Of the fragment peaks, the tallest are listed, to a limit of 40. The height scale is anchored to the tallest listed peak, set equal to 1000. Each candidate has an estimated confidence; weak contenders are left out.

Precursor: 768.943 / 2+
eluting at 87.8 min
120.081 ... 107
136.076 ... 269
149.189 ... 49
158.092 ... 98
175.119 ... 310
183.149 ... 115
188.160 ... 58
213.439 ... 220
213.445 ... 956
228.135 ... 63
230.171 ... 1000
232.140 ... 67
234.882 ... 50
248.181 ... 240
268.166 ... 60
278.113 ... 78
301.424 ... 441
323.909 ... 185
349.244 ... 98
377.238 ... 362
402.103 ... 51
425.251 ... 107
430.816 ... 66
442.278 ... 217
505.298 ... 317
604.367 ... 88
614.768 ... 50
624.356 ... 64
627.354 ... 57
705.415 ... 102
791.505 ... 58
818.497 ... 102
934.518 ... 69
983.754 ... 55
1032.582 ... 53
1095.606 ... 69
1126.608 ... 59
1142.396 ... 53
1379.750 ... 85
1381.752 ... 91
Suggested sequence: [TMT6plex]-FQVTLYNPLGR (confident, 99%)
PTMs: a TMT 6/10/11-plex tag on the N-terminus; Bonds covered: 8 of 10; Protein: Lysosomal alpha-mannosidase (Man2b1, O09159); Position in protein: 510-520; Organism: Mus musculus; Precursor neutral mass: 1535.871 Da
Assigned peaks:
120.081: immonium F
136.076: immonium Y
158.092: y1-NH3
175.119: y1
230.171: intact tag
232.140: y2
268.166: int. PLG
349.244: a1
377.238: b1
425.251: y4-NH3
442.278: y4
505.298: b2
604.367: b3
705.415: b4
818.497: b5
1032.582: y9
1095.606: b7

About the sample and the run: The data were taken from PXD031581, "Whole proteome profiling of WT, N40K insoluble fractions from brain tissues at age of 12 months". Sample species: Mus musculus. Sample conditions: run type: fraction series; material: hippocampus; time: 12 months of age; extract: RIPA-insoluble fraction (8 M urea, 2% SDS); tmt mix: wild type and N40K transgenic; fraction: 35. Peptides were generated by digestion with trypsin. Fragmentation was carried out by HCD, with Q Exactive HF as the instrument.